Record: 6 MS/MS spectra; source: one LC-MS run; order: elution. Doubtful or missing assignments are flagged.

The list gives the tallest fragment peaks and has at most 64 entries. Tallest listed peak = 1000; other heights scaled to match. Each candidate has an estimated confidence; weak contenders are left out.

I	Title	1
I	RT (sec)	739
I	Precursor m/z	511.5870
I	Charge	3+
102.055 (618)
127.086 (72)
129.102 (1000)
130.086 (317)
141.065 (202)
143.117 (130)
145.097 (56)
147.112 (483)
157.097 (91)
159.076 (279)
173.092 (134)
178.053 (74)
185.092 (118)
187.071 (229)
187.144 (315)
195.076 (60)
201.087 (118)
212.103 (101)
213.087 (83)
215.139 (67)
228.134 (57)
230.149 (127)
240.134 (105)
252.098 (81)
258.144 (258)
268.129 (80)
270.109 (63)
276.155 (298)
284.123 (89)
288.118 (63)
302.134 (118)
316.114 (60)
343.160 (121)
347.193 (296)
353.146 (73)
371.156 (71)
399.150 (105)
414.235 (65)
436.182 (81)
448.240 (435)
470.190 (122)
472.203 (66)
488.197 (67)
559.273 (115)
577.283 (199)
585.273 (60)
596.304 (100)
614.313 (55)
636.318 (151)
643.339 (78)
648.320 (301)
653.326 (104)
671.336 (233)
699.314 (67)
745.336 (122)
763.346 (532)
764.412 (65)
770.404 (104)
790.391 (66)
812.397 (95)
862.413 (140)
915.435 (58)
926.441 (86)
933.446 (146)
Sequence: GETT[Dehydrated]TKAVDAETAEK
Posterior probability: 0.40
Close rivals: GET[Dehydrated]TTKAVDAETAEK (0.35); GETTT[Dehydrated]KAVDAETAEK (0.10); another sequence or form (0.15)
Localization is not certain.
Fragment annotation (best match): 147.112 y1; 276.155 y2; 347.193 y3; 448.240 y4; 577.283 y5; 648.320 y6; 763.346 y7; 862.413 y8; 933.446 y9; 187.071 b2; 288.118 b3; 371.156 b4; 472.203 b5; 671.336 b7; 770.404 b8; 129.102 y1-H2O; 130.086 y1-NH3; 258.144 y2-H2O; 559.273 y5-H2O; 745.336 y7-H2O; 915.435 y9-H2O; 614.313 y12-H2O++; 270.109 b3-H2O; 353.146 b4-H2O; 653.326 b7-H2O; 585.273 b12-NH3++; 159.076 a2; 343.160 a4; 643.339 a7; 145.097 int TA-CO; 157.097 int TT[Dehydrated]-CO; 173.092 int TA; 185.092 int TT[Dehydrated]; 201.087 int AE; 230.149 int TK; 284.123 int AET-H2O; 302.134 int AET; 316.114 int DAE; 414.235 int TT[Dehydrated]TK; 102.055 imm(E)

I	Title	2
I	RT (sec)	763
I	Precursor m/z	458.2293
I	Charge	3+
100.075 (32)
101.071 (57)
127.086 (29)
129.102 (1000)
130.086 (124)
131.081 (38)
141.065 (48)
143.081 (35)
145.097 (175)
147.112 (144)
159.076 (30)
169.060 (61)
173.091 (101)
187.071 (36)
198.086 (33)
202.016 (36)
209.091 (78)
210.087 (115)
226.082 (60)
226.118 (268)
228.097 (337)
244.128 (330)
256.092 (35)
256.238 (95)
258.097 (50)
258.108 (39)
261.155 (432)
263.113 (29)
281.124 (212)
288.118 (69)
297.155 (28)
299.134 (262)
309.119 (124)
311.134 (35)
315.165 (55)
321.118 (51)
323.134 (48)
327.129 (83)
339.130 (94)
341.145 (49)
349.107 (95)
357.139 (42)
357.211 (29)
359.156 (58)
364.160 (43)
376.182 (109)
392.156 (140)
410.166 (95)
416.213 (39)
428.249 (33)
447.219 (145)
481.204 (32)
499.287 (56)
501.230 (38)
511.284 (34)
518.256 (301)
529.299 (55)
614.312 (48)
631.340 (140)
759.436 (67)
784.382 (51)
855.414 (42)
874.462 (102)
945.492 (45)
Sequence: AN[Ammonia-loss]GTTADKIAADNK
Posterior probability: 0.70
Close rivals: another sequence or form (0.30)
Fragment annotation: 147.112 y1; 261.155 y2; 131.081 y2++; 376.182 y3; 447.219 y4; 518.256 y5; 631.340 y6; 759.436 y7; 874.462 y8; 945.492 y9; 169.060 b2; 226.082 b3; 327.129 b4; 855.414 b9; 129.102 y1-H2O; 130.086 y1-NH3; 244.128 y2-NH3; 359.156 y3-NH3; 501.230 y5-NH3; 614.312 y6-NH3; 309.119 b4-H2O; 410.166 b5-H2O; 481.204 b6-H2O; 141.065 a2; 198.086 a3; 299.134 a4; 256.092 int N[Ammonia-loss]GT; 258.108 int AAD; 288.118 int TAD; 315.165 int ADK; 357.139 int N[Ammonia-loss]GTT; 357.211 int DKI; 416.213 int TADK; 428.249 int ADKI

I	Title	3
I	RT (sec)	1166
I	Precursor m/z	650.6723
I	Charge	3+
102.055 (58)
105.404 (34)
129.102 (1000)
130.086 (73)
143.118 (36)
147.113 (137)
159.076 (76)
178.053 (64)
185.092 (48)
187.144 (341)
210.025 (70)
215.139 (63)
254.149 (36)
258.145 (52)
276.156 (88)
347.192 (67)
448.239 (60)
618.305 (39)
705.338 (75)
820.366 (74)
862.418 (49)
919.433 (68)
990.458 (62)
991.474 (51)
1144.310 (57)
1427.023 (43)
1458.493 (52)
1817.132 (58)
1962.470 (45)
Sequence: TLKGETTTKAVDAE[Carbamidomethyl]TAEK
Posterior probability: 0.70
Close rivals: another sequence or form (0.30)
Fragment annotation: 147.113 y1; 276.156 y2; 347.192 y3; 448.239 y4; 705.338 y6; 820.366 y7; 919.433 y8; 990.458 y9; 215.139 b2; 129.102 y1-H2O; 130.086 y1-NH3; 258.145 y2-H2O; 187.144 a2; 102.055 imm(E)

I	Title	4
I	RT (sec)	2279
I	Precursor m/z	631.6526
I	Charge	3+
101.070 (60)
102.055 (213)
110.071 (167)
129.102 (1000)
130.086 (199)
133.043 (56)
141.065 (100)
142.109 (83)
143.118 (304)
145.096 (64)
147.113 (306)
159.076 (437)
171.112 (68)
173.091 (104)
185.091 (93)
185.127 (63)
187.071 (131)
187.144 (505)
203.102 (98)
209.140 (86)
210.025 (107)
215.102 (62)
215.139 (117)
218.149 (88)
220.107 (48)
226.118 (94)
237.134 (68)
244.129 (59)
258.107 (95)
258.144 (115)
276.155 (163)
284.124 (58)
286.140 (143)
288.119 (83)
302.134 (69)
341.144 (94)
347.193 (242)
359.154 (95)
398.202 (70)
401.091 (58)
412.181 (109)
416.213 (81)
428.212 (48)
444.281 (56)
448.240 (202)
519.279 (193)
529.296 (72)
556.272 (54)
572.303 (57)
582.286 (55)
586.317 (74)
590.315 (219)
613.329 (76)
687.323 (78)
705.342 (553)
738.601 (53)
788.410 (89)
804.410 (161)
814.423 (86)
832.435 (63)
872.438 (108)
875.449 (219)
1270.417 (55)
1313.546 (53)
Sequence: [Carbamidomethyl]-TLKGETTTEAVDAATAEK
Posterior probability: 0.60
Close rivals: TLKGETTTE[Carbamidomethyl]AVDAATAEK (0.10); another sequence or form (0.30)
Localization is not certain.
Fragment annotation (best match): 147.113 y1; 276.155 y2; 347.193 y3; 448.240 y4; 519.279 y5; 590.315 y6; 705.342 y7; 804.410 y8; 875.449 y9; 159.076 b1; 586.317 b5; 788.410 b7; 129.102 y1-H2O; 130.086 y1-NH3; 258.144 y2-H2O; 572.303 y6-H2O; 872.438 b8-NH3; 226.118 int AAT-H2O; 244.129 int AAT; 258.107 int DAA; 284.124 int TEA-H2O; 286.140 int AVD; 288.119 int GET; 302.134 int TEA; 359.154 int DAAT; 416.213 int KGET; 102.055 imm(E)

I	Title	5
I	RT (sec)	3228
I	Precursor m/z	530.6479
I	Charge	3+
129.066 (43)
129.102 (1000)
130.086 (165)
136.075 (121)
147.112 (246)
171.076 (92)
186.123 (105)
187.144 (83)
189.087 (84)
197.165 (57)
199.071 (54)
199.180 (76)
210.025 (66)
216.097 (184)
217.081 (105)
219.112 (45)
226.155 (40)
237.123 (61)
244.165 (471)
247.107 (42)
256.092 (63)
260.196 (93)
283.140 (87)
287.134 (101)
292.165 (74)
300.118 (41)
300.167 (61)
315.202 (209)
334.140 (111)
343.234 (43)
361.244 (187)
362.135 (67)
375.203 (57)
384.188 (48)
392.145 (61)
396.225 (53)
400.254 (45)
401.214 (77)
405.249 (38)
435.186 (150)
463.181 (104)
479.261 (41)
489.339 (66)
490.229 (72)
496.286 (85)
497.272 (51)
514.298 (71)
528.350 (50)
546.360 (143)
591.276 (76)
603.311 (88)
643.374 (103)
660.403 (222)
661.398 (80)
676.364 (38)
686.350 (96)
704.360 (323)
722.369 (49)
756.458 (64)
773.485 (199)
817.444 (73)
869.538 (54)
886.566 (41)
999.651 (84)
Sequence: TDT[Dehydrated]YKLILNGKTLK
Posterior probability: 0.55
Close rivals: TD[Dehydrated]TYKLILNGKTLK (0.25); T[Dehydrated]DTYKLILNGKTLK (0.10)
Localization is not certain.
Fragment annotation (best match): 147.112 y1; 260.196 y2; 361.244 y3; 489.339 y4; 546.360 y5; 660.403 y6; 773.485 y7; 886.566 y8; 999.651 y9; 217.081 b2; 300.118 b3; 463.181 b4; 591.276 b5; 704.360 b6; 817.444 b7; 129.102 y1-H2O; 130.086 y1-NH3; 343.234 y3-H2O; 528.350 y5-H2O; 643.374 y6-NH3; 756.458 y7-NH3; 869.538 y8-NH3; 199.071 b2-H2O; 287.134 b5-H2O++; 686.350 b6-H2O; 189.087 a2; 435.186 a4; 676.364 a6; 186.123 int GK; 219.112 int T[Dehydrated]Y-CO; 247.107 int T[Dehydrated]Y; 292.165 int YK; 300.167 int NGK; 362.135 int DT[Dehydrated]Y; 375.203 int T[Dehydrated]YK; 400.254 int GKTL; 401.214 int NGKT; 405.249 int YKL; 490.229 int DT[Dehydrated]YK; 136.075 imm(Y)

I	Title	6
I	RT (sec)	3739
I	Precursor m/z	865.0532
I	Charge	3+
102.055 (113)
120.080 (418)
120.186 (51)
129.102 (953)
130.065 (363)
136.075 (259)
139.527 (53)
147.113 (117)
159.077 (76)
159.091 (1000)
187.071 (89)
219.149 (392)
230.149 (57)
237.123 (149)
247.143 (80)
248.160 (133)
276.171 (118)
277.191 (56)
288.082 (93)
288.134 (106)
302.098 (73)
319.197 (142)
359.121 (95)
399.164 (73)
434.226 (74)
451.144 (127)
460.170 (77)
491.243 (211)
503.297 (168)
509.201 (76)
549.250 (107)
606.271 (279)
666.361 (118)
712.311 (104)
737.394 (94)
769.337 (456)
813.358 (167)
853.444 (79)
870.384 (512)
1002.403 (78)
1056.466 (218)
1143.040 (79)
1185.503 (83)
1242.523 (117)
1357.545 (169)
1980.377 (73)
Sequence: VFKQYANDNGVDGEWTYDD[Carbamidomethyl]ATK
Posterior probability: 0.60
Close rivals: VFKQYANDNGVDGEWTYD[Carbamidomethyl]DATK (0.15); another sequence or form (0.25)
Localization is not certain.
Fragment annotation (best match): 147.113 y1; 248.160 y2; 319.197 y3; 491.243 y4; 606.271 y5; 769.337 y6; 870.384 y7; 1056.466 y8; 1185.503 y9; 1242.523 y10; 1357.545 y11; 247.143 b2; 503.297 b4; 666.361 b5; 737.394 b6; 129.102 y1-H2O; 230.149 y2-H2O; 237.123 y4-H2O++; 219.149 a2; 159.077 int GE-CO; 187.071 int GE; 276.171 int FK; 288.082 int DD[Carbamidomethyl]; 288.134 int WT; 302.098 int DGE; 359.121 int DD[Carbamidomethyl]A; 451.144 int YDD[Carbamidomethyl]; 460.170 int DD[Carbamidomethyl]AT; 102.055 imm(E); 120.080 imm(F); 136.075 imm(Y); 159.091 imm(W)

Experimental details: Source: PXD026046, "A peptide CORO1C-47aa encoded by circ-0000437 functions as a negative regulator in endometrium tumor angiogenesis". Sample organism: Homo sapiens. Conditions of this sample: strain: HEC-1-B; material: cells; treatment: anti-HA immunoprecipitation. The proteins underwent trypsin digestion. Instrument: LTQ Orbitrap Elite, HCD.